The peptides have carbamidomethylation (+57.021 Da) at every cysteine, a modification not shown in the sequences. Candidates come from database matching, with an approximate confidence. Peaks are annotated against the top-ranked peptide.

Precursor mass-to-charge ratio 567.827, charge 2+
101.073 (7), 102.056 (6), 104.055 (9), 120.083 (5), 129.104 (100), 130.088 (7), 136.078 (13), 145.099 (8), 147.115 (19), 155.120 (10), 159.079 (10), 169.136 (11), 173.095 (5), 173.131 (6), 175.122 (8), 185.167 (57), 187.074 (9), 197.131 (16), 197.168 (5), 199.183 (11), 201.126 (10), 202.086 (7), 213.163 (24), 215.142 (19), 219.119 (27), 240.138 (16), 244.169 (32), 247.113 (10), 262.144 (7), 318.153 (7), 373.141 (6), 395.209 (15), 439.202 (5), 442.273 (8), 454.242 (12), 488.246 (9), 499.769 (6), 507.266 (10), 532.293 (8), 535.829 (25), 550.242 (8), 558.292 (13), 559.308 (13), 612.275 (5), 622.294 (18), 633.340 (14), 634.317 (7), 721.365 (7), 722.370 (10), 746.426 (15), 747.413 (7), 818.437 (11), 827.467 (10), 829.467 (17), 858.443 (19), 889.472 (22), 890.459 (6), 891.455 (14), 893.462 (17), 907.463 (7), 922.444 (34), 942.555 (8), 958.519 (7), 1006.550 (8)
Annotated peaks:
| m/z | ion |
|---|---|
| 175.12 | y1 +R |
| 532.29 | y5 |
| 633.34 | y6 +T |
| 746.43 | y7 +L |
| 893.46 | y8 +M(ox) |
| 1006.55 | y9 +I |
| 829.47 | y8-CH4SO |
| 942.56 | y9-CH4SO |
| 535.83 | precursor-CH4SO 2+ |
| 559.31 | precursor-NH3 2+ |
| 101.07 | Q immonium |
| 104.06 | M immonium |
Candidate peptides:
1) KIM(ox)LTAQTGR | 0.90
PTMs: oxidation on M3; Molecular formula: C47H87N15O15S; Bond coverage: 6 of 9; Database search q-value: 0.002
Probable second peptide in the scan: VISNVDAAM(ox)AK, 2+, precursor 567.80. Ions: y1 147.12, b2 213.16, y5 507.27, y6 622.29, y7 721.37, y9 922.44

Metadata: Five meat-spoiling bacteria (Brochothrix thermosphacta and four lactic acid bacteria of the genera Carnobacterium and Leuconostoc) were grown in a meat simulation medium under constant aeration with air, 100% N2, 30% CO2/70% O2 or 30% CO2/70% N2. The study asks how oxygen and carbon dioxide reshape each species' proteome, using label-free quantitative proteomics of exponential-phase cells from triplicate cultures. Sample conditions: material: bacterial cells; medium: meat simulation medium; time: exponential growth phase. The protease here was trypsin. Note that the data were acquired on Q Exactive HF-X with HCD fragmentation.